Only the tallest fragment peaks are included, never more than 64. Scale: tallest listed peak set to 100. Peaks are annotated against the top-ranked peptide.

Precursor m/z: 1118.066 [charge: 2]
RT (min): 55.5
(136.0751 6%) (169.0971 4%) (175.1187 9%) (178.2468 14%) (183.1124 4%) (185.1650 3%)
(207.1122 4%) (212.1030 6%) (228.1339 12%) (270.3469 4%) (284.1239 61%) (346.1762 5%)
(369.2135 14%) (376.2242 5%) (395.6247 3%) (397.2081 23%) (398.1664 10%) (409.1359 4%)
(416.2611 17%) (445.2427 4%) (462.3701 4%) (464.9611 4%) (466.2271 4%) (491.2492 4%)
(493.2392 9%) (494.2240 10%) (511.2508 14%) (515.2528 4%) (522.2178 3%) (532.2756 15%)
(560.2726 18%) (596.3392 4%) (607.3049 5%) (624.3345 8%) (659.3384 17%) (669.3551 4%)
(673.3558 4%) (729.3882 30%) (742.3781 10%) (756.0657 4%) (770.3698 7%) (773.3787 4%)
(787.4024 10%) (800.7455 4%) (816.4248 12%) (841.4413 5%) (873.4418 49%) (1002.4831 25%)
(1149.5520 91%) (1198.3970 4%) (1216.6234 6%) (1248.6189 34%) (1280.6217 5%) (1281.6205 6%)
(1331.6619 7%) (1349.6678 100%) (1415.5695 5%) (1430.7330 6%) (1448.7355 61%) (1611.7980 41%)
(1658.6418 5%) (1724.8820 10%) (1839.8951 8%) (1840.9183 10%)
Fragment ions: 175.12 [y1], 416.26 [y4], 729.39 [y7], 816.42 [y8], 873.44 [y9], 1002.48 [y10], 1149.55 [y11], 1248.62 [y12], 1349.67 [y13], 1448.74 [y14], 1611.80 [y15], 1724.88 [y16], 1839.90 [y17], 228.13 [b2], 511.25 [b5], 624.33 [b6], 787.40 [b7], 1331.66 [y13-18], 1430.73 [y14-18], 493.24 [b5-18], 494.22 [b5-17], 607.30 [b6-17], 770.37 [b7-17], 1216.62 [b11-17], 596.34 [a6], 169.10 [internal PA], 212.10 [internal NP], 284.12 [internal PAD], 376.22 [internal LYV], 397.21 [internal PADL], 398.17 [internal NPAD], 491.25 [internal DLYV], 560.27 [internal PADLY], 659.34 [internal PADLYV], 136.08 [Imm-Y]
Suggested sequence: LNPADLYVTVFEGSPSEGIAR
Probability: 99%
Competing matches: nothing close
Modifications: none; Elemental formula: C100H155N25O33; Bonds covered: 14 of 20; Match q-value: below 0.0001; Source protein: Alanine--tRNA ligase (alaS, A0AAD1BIR5); Taxon: Prevotella intermedia; Order taken from the database: L1-N2, P3-A4, P15-E17, G18-A20

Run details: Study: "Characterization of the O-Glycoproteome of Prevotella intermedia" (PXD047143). The sample was sourced from Prevotella intermedia ATCC 25611 = DSM 20706. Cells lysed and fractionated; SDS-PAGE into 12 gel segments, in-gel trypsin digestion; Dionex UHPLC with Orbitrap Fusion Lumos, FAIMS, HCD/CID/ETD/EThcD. Conditions of this sample: strain: ATCC 25611. Proteins were cut into peptides with trypsin. Instrument | Orbitrap Fusion Lumos.